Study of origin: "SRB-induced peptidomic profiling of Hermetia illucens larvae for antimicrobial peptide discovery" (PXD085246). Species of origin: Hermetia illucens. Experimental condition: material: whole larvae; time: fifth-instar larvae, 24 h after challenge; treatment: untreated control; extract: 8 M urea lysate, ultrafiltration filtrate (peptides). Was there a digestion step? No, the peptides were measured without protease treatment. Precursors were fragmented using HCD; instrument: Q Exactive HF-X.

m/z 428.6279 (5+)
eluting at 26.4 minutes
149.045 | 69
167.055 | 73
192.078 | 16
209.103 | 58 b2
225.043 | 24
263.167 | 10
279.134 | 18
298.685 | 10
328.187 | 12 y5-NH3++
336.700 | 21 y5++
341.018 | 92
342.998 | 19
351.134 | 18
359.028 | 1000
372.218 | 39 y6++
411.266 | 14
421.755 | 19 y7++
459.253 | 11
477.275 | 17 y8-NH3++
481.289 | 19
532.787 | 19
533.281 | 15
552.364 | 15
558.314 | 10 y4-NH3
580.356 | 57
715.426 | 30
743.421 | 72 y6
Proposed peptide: AHPSKEQYVEQVAPPRRF (confidence 0.60); none of these (confidence 0.40)